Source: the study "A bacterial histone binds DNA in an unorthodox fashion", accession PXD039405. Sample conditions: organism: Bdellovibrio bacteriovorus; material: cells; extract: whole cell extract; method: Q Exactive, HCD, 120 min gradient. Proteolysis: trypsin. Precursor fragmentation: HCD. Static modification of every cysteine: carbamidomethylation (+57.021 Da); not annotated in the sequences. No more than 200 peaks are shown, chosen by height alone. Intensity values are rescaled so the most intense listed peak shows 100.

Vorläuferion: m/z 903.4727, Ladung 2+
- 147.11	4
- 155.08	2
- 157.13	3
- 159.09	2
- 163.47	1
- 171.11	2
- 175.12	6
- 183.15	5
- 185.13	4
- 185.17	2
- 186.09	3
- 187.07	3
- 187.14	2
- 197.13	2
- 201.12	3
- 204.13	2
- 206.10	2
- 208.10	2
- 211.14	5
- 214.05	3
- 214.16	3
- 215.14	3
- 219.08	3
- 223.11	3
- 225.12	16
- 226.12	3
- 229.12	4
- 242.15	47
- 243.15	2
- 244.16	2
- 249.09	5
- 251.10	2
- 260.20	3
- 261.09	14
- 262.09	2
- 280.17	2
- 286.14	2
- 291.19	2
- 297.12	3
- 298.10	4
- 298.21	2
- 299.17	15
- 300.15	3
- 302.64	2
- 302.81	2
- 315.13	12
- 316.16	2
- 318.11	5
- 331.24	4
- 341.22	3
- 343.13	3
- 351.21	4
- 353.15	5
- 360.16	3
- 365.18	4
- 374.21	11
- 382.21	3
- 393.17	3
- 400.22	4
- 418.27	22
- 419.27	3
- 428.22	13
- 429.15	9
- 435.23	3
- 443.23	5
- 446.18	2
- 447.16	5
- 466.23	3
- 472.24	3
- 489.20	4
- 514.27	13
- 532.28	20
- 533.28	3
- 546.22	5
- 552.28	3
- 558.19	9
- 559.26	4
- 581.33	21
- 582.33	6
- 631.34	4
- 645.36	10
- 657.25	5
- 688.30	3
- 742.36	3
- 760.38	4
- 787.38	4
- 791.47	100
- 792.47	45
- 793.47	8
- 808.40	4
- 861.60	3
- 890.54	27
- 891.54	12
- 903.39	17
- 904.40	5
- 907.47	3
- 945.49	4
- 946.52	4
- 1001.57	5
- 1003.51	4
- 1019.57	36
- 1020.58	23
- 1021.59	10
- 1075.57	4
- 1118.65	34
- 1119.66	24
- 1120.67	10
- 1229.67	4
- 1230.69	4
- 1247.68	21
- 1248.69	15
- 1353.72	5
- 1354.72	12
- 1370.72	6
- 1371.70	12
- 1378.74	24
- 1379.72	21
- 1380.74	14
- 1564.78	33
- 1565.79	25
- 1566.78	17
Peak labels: y1 +K = 147.11, y2 +I = 260.20, y3 +A = 331.24, y4 +S = 418.27, y5 +Y = 581.33, y7 +PI = 791.47, y8 +V = 890.54, y9 +E = 1019.57, y10 +V = 1118.65, y11 +E = 1247.68, y12 +M = 1378.74, y14 +GE = 1564.78, b2 +LQ = 242.15, b3 +G = 299.17, b4 +E = 428.22, b5 +M = 559.26, b6 +E = 688.30, b7 +V = 787.38, y9-18 = 1001.57, y11-18 = 1229.67, b2-17 = 225.12, a2 = 214.16, a4 = 400.22, AI-28 internal = 157.13, PI-28 internal = 183.15, AI internal = 185.13, QG internal = 186.09, GE internal = 187.07, VP internal = 197.13, EV-28 internal = 201.12, PI internal = 211.14, YS-28 internal = 223.11, EV internal = 229.12, YS internal = 251.10, EM internal = 261.09, QGE-18 internal = 297.12, QGE internal = 315.13, GEM internal = 318.11, MEV internal = 360.16, PIY internal = 374.21, IYSA internal = 435.23, GEME internal = 447.16, EMEV internal = 489.20, PIYSA internal = 532.28, PIYSAI internal = 645.36, b2 iso1 = 243.15, EM internal iso1 = 262.09, PIYSA internal iso1 = 533.28, y5 iso1 = 582.33, y7 iso1 = 792.47, y8 iso1 = 891.54, y9 iso1 = 1020.58, y9 iso2 = 1021.59, y10 iso1 = 1119.66, y11 iso1 = 1248.69, y14 iso1 = 1565.79, y14 iso2 = 1566.78
Interpretation: LQGEMEVEVPIYSAIK (very high)
Intensity explained: 72%; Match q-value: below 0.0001; Protein: tRNA pseudouridine synthase B (truB, Q6MMS4); Position in protein: 112-127; Organism: Bdellovibrio bacteriovorus; Order not shown by the fragments: L1-Q2, P10-I11